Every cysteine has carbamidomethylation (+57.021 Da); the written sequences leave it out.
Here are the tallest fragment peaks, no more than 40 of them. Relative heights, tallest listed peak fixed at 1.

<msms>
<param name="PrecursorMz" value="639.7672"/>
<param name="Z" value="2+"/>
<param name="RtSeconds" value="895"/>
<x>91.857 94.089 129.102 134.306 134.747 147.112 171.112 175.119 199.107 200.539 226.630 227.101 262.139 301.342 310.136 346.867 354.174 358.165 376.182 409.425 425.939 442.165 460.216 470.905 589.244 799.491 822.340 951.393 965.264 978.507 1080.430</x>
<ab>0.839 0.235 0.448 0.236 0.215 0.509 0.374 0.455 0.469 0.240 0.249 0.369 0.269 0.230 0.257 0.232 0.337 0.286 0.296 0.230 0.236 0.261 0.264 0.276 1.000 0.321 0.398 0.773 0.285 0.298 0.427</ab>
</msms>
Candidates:
#1 TPEETEDTNDK (confidence 99%)
Elemental formula: C50H79N13O26 | Precursor mass error: -4.7 ppm | Intensity explained: 49% | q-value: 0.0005 | From protein: ADP-ribosylation factor guanine nucleotide-exchange factor SEC7 (SEC7, P11075) | Measured neutral mass: 1277.520 Da | Order not shown by the fragments: T5-T8
Interpreted peaks: 129.102 -> y1-H2O; 147.112 -> y1; 171.112 -> a2; 199.107 -> b2; 227.101 -> int PE; 262.139 -> y2; 310.136 -> b3-H2O; 376.182 -> y3; 589.244 -> y10(2+); 822.340 -> y7; 951.393 -> y8; 1080.430 -> y9

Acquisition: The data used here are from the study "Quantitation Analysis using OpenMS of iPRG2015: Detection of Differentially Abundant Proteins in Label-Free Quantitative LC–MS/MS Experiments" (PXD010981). The sample was obtained from Saccharomyces cerevisiae. Sample details: strain: S288c (ATCC 204508); material: tryptic digest of whole cells with spiked-in protein digests; spike-in mixture: sample 1. Digestion protease: trypsin. Fragmentation was carried out by HCD, with Q Exactive as the instrument.